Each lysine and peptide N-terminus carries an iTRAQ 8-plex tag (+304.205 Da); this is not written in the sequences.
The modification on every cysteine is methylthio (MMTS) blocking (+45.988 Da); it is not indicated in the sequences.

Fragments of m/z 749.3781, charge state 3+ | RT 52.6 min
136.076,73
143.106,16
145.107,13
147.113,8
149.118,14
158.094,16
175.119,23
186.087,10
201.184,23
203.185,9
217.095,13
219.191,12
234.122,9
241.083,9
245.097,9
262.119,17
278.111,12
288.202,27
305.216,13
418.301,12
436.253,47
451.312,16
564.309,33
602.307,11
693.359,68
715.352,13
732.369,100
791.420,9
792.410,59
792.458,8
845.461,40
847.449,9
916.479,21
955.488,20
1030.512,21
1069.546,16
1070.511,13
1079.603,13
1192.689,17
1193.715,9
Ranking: {"MQEVYNFNAINNSEIR": "99%"}
Mods: only the fixed ones
Formula: C90[13C]7H152N27[15N]O31S
Share of listed intensity explained: 68%
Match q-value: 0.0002
Protein match: Leukotriene A-4 hydrolase (LTA4H, P09960)
Protein positions: 521-536
Protein's organism: Homo sapiens
Observed mass: 2245.112 Da
Order not shown by the fragments: N11-E14
Fragment matches: y(1)+ at 175.119; y(2)+ at 288.202; y(6)+ at 732.369; y(7)+ at 845.461; y(8)+ at 916.479; y(9)+ at 1030.512; b(1)+ at 436.253; b(2)+ at 564.309; b(3)+ at 693.359; b(4)+ at 792.410; b(5)+ at 955.488; b(6)+ at 1069.546; y(1)-NH3+ at 158.094; internal NA at 186.087; internal NF-CO at 234.122; internal NF at 262.119; immonium Y at 136.076

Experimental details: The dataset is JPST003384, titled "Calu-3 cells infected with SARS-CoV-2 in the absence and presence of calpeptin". The sample is from Homo sapiens. Conditions of this sample: strain: Calu-3; material: cells. Cleaved with trypsin. The spectra were recorded on TripleTOF 5600.